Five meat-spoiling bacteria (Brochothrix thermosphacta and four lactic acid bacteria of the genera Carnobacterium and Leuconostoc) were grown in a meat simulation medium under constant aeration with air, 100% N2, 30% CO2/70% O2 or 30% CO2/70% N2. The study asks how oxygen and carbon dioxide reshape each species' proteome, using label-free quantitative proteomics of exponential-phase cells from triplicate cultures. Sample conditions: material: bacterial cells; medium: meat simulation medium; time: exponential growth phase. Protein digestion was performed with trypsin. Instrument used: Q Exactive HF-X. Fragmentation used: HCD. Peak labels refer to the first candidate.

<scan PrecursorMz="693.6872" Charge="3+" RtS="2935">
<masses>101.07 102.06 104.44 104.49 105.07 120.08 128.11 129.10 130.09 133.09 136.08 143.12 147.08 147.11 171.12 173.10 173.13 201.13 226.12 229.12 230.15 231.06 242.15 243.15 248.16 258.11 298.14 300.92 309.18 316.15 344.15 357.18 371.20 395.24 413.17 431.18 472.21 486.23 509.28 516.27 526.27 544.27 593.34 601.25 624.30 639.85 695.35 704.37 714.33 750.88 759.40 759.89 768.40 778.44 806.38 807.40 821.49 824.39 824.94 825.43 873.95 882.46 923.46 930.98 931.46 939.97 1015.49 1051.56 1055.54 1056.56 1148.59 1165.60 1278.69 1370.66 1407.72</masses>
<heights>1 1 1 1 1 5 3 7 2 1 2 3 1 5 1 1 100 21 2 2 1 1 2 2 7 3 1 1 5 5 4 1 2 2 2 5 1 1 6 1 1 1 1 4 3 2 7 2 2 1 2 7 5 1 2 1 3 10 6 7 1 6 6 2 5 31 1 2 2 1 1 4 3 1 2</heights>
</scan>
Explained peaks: y1 147.11, y2 248.16, y3 395.24, y4 509.28, y5 624.30, y6 695.35, y7 824.39, y8 923.46, y9 1051.56, y10 1165.60, y11 1278.69, y11^2 639.85, y12 1407.72, y12^2 704.37, y13^2 768.40, y14^2 824.94, y15^2 882.46, y16^2 939.97, b2 201.13, b3 316.15, b4 431.18, b5 544.27, y1-H2O 129.10, y1-NH3 130.09, y2-H2O 230.15, y7-H2O 806.38, y10-NH3 1148.59, y13-H2O^2 759.40, y13-NH3^2 759.89, y15-NH3^2 873.95, y16-NH3^2 931.46, b3-H2O 298.14, b4-H2O 413.17, a2 173.13, a5 516.27, int ID 229.12, int DD 231.06, int IQ 242.15, int QE 258.11, int IDD 344.15, int DIQ 357.18, int IQE 371.20, int DDIQ 472.21, int DIQE 486.23, Imm-Q 101.07, Imm-E 102.06, Imm-F 120.08
Call: SIDDIQELNKVEADNFTK [very high, 99%]
Formula: C89H143N23O34
Share of listed intensity explained: 84%
Bonds covered: 16 of 17
Organism: Carnobacterium divergens